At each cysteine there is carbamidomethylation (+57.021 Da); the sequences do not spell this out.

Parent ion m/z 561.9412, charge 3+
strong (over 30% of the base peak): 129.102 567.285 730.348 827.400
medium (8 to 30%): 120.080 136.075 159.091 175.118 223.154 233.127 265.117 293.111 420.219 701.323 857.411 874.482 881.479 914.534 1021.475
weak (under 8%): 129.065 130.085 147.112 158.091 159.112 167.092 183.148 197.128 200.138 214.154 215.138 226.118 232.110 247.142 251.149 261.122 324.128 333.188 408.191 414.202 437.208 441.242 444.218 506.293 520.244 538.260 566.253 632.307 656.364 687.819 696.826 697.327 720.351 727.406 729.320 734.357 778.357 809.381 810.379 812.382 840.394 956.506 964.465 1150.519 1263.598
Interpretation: KYELEGHPYFSSAR
Estimated probability: 0.99
Could also be: none close
Molecular formula: C77H110N20O23
Monoisotopic mass: 1682.8053 Da
Mass error: -2.1 ppm
Order not fixed by the main ion series: S12-A13
Annotation:
ion	m/z
y(1)	175.118
y(3)	333.188
y(4)	420.219
y(5)	567.285
y(6)	730.348
y(7)	827.400
y(7)^2	414.202
y(8)	964.465
y(9)	1021.475
y(10)	1150.519
y(11)	1263.598
y(11)^2	632.307
y(12)^2	696.826
y(13)^2	778.357
b(6)	720.351
b(7)	857.411
y(1)-NH3	158.091
y(7)-H2O	809.381
y(7)-NH3	810.379
y(12)-H2O^2	687.819
internal PY-CO	233.127
internal PY	261.122
internal YE-CO	265.117
internal YE	293.111
internal EGH	324.128
internal PYF	408.191
internal LEGH	437.208
imm. F	120.080
imm. Y	136.075
y(12)^2 iso1	697.327

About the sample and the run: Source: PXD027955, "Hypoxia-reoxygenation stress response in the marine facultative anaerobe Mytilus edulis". Sample source (organism): Mytilus edulis. Recorded for this sample: material: digestive gland mitochondria; extract: phosphoprotein enrichment; treatment: normoxic control. The protease here was trypsin. Mass spectrometer used: Q Exactive.